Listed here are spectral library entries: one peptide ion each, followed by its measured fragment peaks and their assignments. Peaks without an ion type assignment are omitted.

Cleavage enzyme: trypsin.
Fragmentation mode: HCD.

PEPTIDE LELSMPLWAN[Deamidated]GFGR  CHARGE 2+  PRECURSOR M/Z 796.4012
159.092;21 imm. W
175.119;20 y(1)
183.149;73 internal-PL-CO
201.124;69 internal-LS
211.143;69 internal-PL
215.117;14 y(2)-NH3
215.139;195 a(2)
243.134;406 b(2)
312.155;75 internal-ELS-H2O
314.153;88 internal-LSM-H2O
330.165;33 internal-ELS
332.165;35 internal-LSM
356.217;72 b(3)
397.226;44 internal-PLW
425.239;117 b(4)-H2O
436.230;549 y(4)
443.251;56 b(4)
461.208;18 internal-ELSM
468.261;18 internal-PLWA
509.759;69 y(9)^2+
534.238;18 y(5)-NH3
551.256;169 y(5)
575.281;15 y(10)^2+
622.295;160 y(6)
808.371;184 y(7)
921.446;60 y(8)
1001.498;20 y(9)-NH3
1018.509;999 y(9)
1149.546;120 y(10)
1236.581;182 y(11)
1349.662;93 y(12)
How sure: confident

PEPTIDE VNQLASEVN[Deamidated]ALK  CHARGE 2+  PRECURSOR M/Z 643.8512
147.113;337 y(1)
197.092;125 b(2)-NH3
199.070;37 internal-SE-H2O
214.118;341 b(2)
217.081;108 internal-SE
243.109;285 internal-NQ
260.196;198 y(2)
288.119;105 internal-ASE
314.182;39 a(3)
325.151;180 b(3)-NH3
331.234;475 y(3)
342.176;513 b(3)
356.191;125 internal-NQL
446.260;558 y(4)
455.261;88 b(4)
545.330;298 y(5)
674.375;51 y(6)
725.348;42 b(7)-NH3
761.405;670 y(7)
814.427;58 y(8)-H2O
832.441;999 y(8)
945.526;485 y(9)
How sure: confident